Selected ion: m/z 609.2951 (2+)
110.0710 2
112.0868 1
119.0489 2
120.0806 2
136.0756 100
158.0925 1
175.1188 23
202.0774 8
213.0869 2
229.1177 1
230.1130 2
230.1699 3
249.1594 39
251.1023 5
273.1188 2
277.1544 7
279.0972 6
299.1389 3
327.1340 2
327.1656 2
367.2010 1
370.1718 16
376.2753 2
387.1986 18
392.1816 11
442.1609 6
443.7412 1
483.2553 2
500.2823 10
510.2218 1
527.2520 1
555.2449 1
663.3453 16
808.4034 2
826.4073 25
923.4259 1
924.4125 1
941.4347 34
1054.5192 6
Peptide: YLDYYIPDR
Assignment confidence: 99%
Alternative assignments: nothing close
Matched intensity: 93%
Cleavages seen: 7 of 8
Measured neutral mass: 1216.576 Da
Order not fixed by the main ion series: P7-D8
Assignments: 112.0868 [imm R-NH3], 136.0756 [imm Y], 158.0925 [y1-NH3], 175.1188 [y1], 213.0869 [int PD], 229.1177 [int LD], 249.1594 [a2], 251.1023 [int DY-CO], 273.1188 [y2-NH3], 277.1544 [b2], 279.0972 [int DY], 299.1389 [int YY-CO], 327.1340 [int YY], 370.1718 [y3-NH3], 387.1986 [y3], 392.1816 [b3], 442.1609 [int DYY], 483.2553 [y4-NH3], 500.2823 [y4], 527.2520 [a4], 555.2449 [b4], 663.3453 [y5], 808.4034 [y6-H2O], 826.4073 [y6], 923.4259 [y7-H2O], 924.4125 [y7-NH3], 941.4347 [y7], 1054.5192 [y8]

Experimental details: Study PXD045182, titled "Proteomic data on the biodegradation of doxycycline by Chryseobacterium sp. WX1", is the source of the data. The sample was prepared from Chryseobacterium sp. P567. Sample details: strain: WX1; material: cells; time: 24 h; medium: doxycycline degradation medium. enzyme=trypsin. Instrument: Orbitrap Exploris 480; fragmentation: HCD.